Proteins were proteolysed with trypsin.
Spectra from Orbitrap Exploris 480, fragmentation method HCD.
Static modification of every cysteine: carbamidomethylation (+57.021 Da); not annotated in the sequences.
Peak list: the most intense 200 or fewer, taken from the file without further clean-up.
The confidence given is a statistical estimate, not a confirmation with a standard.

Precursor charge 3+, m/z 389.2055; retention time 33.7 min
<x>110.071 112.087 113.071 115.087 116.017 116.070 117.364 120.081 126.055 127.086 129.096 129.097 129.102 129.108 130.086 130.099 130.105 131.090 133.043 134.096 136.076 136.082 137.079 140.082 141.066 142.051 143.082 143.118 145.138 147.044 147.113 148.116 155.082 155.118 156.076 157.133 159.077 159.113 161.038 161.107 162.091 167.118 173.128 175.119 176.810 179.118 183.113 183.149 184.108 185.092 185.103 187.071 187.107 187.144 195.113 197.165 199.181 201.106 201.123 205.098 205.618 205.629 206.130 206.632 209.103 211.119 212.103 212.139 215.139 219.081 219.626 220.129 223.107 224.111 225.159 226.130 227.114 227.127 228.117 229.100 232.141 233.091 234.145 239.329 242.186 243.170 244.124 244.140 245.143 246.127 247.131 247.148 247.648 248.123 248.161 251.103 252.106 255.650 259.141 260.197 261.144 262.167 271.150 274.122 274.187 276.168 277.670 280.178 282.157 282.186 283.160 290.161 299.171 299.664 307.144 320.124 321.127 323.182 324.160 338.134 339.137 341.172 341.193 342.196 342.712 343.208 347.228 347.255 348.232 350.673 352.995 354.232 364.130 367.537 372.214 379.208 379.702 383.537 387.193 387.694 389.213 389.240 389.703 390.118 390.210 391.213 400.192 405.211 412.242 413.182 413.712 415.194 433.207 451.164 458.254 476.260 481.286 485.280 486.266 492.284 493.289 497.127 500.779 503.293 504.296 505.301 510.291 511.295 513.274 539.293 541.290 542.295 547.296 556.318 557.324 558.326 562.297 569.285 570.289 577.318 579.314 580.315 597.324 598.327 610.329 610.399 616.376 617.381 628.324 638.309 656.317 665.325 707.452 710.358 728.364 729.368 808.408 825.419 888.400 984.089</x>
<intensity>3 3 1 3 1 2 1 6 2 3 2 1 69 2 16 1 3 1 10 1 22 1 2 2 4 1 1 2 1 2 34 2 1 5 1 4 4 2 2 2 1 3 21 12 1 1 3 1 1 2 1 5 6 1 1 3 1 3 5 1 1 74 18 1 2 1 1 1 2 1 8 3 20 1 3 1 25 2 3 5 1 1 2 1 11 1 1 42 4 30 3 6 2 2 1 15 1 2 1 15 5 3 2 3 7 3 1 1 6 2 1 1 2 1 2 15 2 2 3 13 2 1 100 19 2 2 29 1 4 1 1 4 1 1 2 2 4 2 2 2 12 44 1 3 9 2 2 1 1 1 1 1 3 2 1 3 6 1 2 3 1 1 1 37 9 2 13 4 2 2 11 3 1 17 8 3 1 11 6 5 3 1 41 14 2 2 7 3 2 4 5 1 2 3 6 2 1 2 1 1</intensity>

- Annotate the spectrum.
  147.113 -> y1+; 260.197 -> y2+; 347.228 -> y3+; 510.291 -> y4+; 255.650 -> y4++; 597.324 -> y5+; 728.364 -> y6+; 825.419 -> y7+; 244.140 -> b2+; 341.193 -> b3+; 219.626 -> b4++; 569.285 -> b5+; 656.317 -> b6+; 129.102 -> y1-H2O+; 130.086 -> y1-NH3+; 242.186 -> y2-H2O+; 243.170 -> y2-NH3+; 492.284 -> y4-H2O+; 579.314 -> y5-H2O+; 290.161 -> y5-H2O++; 710.358 -> y6-H2O+; 226.130 -> b2-H2O+; 227.114 -> b2-NH3+; 323.182 -> b3-H2O+; 638.309 -> b6-H2O+; 888.400 -> b8-H2O+; 541.290 -> a5+; 628.324 -> a6+; 167.118 -> int. PP-CO; 173.128 -> int. SL-CO; 183.113 -> int. SL-H2O; 195.113 -> int. PP; 201.106 -> int. PM-CO; 201.123 -> int. SL; 219.081 -> int. MS; 223.107 -> int. SY-CO; 229.100 -> int. PM; 233.091 -> int. SY-H2O; 251.103 -> int. SY; 320.124 -> int. SYS-H2O; 338.134 -> int. SYS; 413.182 -> int. PPMS; 112.087 -> imm(R-NH3); 136.076 -> imm(Y); 131.090 -> y1-NH3+ iso1; 137.079 -> imm(Y) iso1; 148.116 -> y1+ iso1; 220.129 -> b4++ iso1; 224.111 -> int. SY-CO iso1; 228.117 -> b2-NH3+ iso1; 245.143 -> b2+ iso1; 252.106 -> int. SY iso1; 321.127 -> int. SYS-H2O iso1; 339.137 -> int. SYS iso1; 342.196 -> b3+ iso1; 348.232 -> y3+ iso1; 493.289 -> y4-H2O+ iso1; 511.295 -> y4+ iso1; 542.295 -> a5+ iso1; 570.289 -> b5+ iso1; 580.315 -> y5-H2O+ iso1; 598.327 -> y5+ iso1; 729.368 -> y6+ iso1

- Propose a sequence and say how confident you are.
  SRPPMSYSLK
Confidence: firm

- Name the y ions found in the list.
  y1, y2, y3, y4, y5, y6 and y7.

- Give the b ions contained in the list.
  b2, b3, b4, b5 and b6.